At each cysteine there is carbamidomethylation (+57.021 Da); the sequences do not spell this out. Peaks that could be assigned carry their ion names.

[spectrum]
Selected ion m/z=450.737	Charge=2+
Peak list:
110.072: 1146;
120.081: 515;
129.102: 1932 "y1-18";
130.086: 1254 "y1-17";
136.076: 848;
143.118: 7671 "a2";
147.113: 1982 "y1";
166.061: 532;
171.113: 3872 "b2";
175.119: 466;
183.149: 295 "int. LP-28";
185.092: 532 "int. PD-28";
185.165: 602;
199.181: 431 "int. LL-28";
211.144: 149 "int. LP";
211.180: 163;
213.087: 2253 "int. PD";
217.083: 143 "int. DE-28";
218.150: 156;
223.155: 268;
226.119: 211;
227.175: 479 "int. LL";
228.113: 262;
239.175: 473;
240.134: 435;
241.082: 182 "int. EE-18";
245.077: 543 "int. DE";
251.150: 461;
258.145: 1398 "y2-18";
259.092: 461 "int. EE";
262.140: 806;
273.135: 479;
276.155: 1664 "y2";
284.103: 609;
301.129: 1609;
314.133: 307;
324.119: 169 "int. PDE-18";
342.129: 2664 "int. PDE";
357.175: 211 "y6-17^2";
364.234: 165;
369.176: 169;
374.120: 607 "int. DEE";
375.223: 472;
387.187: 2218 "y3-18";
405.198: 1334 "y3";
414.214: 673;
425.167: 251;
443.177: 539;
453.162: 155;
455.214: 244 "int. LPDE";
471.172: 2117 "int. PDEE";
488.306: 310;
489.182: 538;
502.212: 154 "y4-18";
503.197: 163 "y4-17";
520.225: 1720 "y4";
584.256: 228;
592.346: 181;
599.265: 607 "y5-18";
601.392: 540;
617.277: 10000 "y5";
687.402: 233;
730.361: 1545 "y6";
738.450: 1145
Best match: GLLPDEEK
Posterior probability: 0.99
Chemical formula: C39H65N9O15
Share of listed intensity explained: 75%
Order not shown by the fragments: G1-L2

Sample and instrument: Species listed for the study: Spodoptera frugiperda and Trichoplusia ni. Conditions of this sample: strain: Sf21; material: cells; extract: tryptic peptides, high pH reversed-phase prefractionated; method: MaxQuant Andromeda peak list, HCD FTMS. The protease here was trypsin. These are deconvoluted peaks, so an ion of higher charge, the precursor included, can appear at its 1+ m/z.